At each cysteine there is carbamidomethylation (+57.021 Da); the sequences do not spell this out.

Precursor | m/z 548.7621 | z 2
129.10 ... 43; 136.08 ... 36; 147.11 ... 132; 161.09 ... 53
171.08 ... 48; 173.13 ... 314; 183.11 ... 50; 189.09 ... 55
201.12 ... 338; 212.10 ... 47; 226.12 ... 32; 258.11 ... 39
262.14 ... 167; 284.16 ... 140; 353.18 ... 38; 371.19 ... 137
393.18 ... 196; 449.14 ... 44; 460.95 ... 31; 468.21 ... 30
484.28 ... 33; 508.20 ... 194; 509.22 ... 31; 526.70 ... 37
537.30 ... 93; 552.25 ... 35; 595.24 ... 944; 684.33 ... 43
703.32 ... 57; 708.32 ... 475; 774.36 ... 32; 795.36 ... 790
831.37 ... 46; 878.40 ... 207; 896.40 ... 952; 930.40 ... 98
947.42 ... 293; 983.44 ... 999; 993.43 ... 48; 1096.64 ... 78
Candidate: LSTSISDMDK
Posterior probability: 0.99
Molecular formula: C44H77N11O19S | Precursor error: -2.0 ppm | Bonds covered: 9 of 9 | Protein's organism: Trichoplusia ni | Residues whose order the peaks leave open: none
Fragment matches:
129.10 ... 43 = y1-H2O; 136.08 ... 36 = n/a; 147.11 ... 132 = y1; 161.09 ... 53 = ST-CO internal
171.08 ... 48 = ST-H2O internal; 173.13 ... 314 = a2; 183.11 ... 50 = b2-H2O; 189.09 ... 55 = ST internal
201.12 ... 338 = b2; 212.10 ... 47 = n/a; 226.12 ... 32 = n/a; 258.11 ... 39 = n/a
262.14 ... 167 = y2; 284.16 ... 140 = b3-H2O; 353.18 ... 38 = n/a; 371.19 ... 137 = b4-H2O
393.18 ... 196 = y3; 449.14 ... 44 = SDMD internal; 460.95 ... 31 = n/a; 468.21 ... 30 = n/a
484.28 ... 33 = b5-H2O; 508.20 ... 194 = y4; 509.22 ... 31 = n/a; 526.70 ... 37 = n/a
537.30 ... 93 = n/a; 552.25 ... 35 = n/a; 595.24 ... 944 = y5; 684.33 ... 43 = n/a
703.32 ... 57 = n/a; 708.32 ... 475 = y6; 774.36 ... 32 = n/a; 795.36 ... 790 = y7
831.37 ... 46 = n/a; 878.40 ... 207 = y8-H2O; 896.40 ... 952 = y8; 930.40 ... 98 = n/a
947.42 ... 293 = n/a; 983.44 ... 999 = y9; 993.43 ... 48 = n/a; 1096.64 ... 78 = n/a

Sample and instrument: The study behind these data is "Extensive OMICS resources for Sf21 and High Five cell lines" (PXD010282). Species in the dataset: Spodoptera frugiperda and Trichoplusia ni. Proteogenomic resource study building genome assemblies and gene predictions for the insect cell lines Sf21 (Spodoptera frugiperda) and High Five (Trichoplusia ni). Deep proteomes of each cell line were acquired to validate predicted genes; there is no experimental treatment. Sample details: strain: High Five; material: cells; extract: tryptic peptides, high pH reversed-phase prefractionated; method: MaxQuant Andromeda peak list, HCD FTMS. The proteins had been digested by trypsin. Charge deconvolution was applied to those fragments whose charge was readable.